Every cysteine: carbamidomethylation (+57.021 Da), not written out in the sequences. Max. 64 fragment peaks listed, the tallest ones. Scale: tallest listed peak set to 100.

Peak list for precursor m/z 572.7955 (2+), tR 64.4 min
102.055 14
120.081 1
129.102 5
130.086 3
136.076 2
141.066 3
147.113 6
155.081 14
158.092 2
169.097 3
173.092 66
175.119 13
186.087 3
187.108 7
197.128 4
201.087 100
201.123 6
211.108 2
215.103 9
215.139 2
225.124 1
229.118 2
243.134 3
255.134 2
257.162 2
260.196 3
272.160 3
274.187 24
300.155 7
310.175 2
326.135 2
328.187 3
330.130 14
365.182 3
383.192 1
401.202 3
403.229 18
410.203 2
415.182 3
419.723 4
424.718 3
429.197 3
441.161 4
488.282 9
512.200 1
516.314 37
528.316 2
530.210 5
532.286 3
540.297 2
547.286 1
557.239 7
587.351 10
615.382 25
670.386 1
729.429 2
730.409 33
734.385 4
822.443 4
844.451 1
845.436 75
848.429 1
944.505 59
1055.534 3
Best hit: AEVDDVIQ[+0.9840]VR
Match probability: 99%
Mods: deamidation on Q8
Molecular formula: C48H81N13O19
Precursor mass error: -0.6 ppm
Matched intensity: 82%
Protein match: Coagulation factor V (F5, P12259)
Neutral mass: 1143.576 Da
Residues whose order the peaks leave open: A1-E2
Fragment matches: y1 (175.119), y2 (274.187), y3 (403.229), y4 (516.314), y5 (615.382), y6 (730.409), y7 (845.436), y8 (944.505), b2 (201.087), b3 (300.155), b4 (415.182), b5 (530.210), y1-17 (158.092), y2-17 (257.162), y9-18 (1055.534), b5-18 (512.200), a2 (173.092), a3 (272.160), int. VD-28 (187.108), int. EV-28 (201.123), int. EV-18 (211.108), int. VD (215.103), int. IQ[+0.9840]-28 (215.139), int. EV (229.118), int. IQ[+0.9840] (243.134), int. DVI (328.187), int. VDD (330.130), int. VDDV (429.197), Imm-E (102.055)

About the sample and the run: Species sampled: Homo sapiens. Experimental condition: strain: Kit225; material: T-cells; silac mix: unstimulated (light), IL-2 5 min (medium), IL-15 5 min (heavy); method: triple SILAC, Q Exactive; extract: phosphotyrosine immunoprecipitation. enzyme=trypsin. Fragmentation method: HCD.